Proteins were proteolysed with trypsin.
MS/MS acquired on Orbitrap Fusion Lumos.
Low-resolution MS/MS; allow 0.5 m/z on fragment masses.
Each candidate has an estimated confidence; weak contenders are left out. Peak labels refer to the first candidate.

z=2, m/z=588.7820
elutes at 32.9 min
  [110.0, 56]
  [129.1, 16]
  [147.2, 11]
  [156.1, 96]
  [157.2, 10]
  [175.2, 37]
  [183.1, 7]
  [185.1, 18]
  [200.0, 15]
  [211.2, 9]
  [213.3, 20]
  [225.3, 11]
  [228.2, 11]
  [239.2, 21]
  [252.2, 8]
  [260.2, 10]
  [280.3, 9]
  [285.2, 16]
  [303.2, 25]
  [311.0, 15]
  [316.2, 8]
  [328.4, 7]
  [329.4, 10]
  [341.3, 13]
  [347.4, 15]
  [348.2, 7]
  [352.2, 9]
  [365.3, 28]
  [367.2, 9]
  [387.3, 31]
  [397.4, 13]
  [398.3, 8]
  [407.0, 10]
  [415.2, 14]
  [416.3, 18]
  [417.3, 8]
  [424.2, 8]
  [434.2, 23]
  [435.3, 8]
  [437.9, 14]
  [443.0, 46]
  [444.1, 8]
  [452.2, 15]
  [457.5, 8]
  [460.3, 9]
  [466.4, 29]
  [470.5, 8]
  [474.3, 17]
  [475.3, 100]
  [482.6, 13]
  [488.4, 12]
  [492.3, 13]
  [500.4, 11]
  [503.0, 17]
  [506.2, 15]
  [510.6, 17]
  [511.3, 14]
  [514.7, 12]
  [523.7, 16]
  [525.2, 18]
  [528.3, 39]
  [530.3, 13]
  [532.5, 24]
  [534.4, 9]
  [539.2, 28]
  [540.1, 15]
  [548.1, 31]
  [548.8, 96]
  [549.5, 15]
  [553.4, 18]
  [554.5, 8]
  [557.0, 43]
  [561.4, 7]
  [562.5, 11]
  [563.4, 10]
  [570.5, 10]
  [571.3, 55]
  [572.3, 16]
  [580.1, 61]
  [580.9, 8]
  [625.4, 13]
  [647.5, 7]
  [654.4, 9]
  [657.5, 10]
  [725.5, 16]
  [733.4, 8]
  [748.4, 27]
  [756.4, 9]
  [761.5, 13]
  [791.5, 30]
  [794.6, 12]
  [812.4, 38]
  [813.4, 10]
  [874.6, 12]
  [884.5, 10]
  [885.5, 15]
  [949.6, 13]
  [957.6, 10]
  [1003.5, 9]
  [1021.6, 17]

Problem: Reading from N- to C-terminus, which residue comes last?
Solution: Histidine (H)

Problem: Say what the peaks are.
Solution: y1 +H (156.1); y2 +M[Oxidation] (303.2); y3 +L (416.3); y4 +H (553.4); y5 +T (654.4); y6 +A (725.5); y7 +S (812.4); y8 +H (949.6); y8(2+) (475.3); y9(2+) +N (532.5); b2 +LN (228.2); b3 +H (365.3); b4 +S (452.2); b7 +ATH (761.5); b9 +LM[Oxidation] (1021.6); b2-17 (211.2); a4 (424.2); a7 (733.4); precursor-18(2+) (580.1); immonium H (110.0); y4 isotope (554.5); y7 isotope (813.4)

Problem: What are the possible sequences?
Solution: LNHSATHLM[Oxidation]H (very strong, 99%)